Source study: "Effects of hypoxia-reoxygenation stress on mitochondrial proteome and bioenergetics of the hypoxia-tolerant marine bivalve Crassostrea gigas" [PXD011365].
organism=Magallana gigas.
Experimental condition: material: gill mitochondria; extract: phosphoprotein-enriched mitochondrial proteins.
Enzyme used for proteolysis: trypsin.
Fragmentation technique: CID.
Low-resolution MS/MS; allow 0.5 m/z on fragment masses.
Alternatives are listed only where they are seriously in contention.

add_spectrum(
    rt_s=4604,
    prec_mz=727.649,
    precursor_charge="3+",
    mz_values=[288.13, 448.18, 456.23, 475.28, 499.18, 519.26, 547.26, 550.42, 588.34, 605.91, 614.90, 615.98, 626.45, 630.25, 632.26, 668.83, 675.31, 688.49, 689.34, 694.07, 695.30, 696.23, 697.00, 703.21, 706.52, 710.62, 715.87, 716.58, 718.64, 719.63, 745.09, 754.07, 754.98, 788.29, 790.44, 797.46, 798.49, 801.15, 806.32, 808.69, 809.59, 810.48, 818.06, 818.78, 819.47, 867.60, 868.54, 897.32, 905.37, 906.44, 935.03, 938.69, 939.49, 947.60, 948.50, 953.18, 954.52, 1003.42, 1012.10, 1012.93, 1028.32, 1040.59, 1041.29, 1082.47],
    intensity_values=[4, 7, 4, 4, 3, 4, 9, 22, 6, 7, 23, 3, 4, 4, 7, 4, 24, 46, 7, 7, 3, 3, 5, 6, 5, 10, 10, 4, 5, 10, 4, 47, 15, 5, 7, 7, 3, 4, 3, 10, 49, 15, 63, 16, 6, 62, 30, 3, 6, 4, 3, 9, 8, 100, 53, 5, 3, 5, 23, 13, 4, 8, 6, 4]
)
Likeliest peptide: TGEC[Carbamidomethyl]VQMFEGHDSDINSVR
Est. probability: 99%
PTMs: carbamidomethylation on C4
Intensity explained: 56%
Cleavages seen: 14 of 18
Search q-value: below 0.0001
Order not shown by the fragments: G10-H11, S13-D14, N16-S17, V18-R19
Peaks accounted for: [(475.28, "y4"), (588.34, "y5"), (790.44, "y7"), (905.37, "y8"), (550.42, "y10++"), (614.90, "y11++"), (688.49, "y12++"), (754.07, "y13++"), (818.06, "y14++"), (867.60, "y15++"), (947.60, "y16++"), (1012.10, "y17++"), (1040.59, "y18++"), (288.13, "b3"), (448.18, "b4"), (547.26, "b5"), (675.31, "b6"), (806.32, "b7"), (1082.47, "b9"), (797.46, "b14++"), (954.52, "b17++"), (938.69, "y16-H2O++")]